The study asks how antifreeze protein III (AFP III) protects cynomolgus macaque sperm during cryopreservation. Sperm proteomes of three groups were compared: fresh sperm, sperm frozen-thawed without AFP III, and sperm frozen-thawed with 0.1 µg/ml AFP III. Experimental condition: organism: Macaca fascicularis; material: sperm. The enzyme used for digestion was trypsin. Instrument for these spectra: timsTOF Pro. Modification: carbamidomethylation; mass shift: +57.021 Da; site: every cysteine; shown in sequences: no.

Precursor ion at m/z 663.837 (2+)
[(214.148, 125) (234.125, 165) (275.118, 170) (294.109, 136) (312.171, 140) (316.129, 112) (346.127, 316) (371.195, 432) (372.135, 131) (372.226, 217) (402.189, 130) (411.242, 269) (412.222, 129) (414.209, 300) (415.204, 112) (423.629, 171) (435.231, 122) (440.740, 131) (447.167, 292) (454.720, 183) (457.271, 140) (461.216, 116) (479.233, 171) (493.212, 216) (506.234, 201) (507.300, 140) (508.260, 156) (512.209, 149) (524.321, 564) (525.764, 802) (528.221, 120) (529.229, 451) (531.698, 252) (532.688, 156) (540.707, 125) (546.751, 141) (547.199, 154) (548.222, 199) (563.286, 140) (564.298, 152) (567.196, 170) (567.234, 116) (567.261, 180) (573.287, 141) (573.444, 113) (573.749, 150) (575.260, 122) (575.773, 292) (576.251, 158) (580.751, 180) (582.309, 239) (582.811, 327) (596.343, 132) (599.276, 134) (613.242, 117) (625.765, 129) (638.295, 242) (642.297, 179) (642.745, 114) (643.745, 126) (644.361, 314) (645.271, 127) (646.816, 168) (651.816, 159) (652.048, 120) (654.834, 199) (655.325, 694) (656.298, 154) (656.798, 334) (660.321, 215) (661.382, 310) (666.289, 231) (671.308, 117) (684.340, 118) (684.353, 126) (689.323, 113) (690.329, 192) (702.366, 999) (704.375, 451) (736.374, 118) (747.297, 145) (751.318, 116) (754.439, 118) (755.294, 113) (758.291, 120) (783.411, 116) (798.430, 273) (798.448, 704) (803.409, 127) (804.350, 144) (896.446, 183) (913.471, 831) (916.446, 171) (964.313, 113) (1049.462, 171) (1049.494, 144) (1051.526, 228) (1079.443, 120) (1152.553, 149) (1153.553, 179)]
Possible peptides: {"YLHDHHLVHR": "99%"}
Chemical formula: C60H87N21O14; Measured neutral mass: 1325.659 Da; Order not shown by the fragments: none
Fragment ions: 312.171 [y2]; 411.242 [y3]; 524.321 [y4]; 661.382 [y5]; 798.448 [y6]; 913.471 [y7]; 525.764 [y8++]; 582.309 [y9++]; 414.209 [b3]; 529.229 [b4]; 666.289 [b5]; 402.189 [b6++]; 916.446 [b7]; 508.260 [b8++]; 1152.553 [b9]; 507.300 [y4-NH3]; 644.361 [y5-NH3]; 896.446 [y7-NH3]; 638.295 [a5]; 654.834 [precursor-H2O++]; 655.325 [precursor-NH3++]; 582.811 [y9++ 13C]; 1153.553 [b9 13C]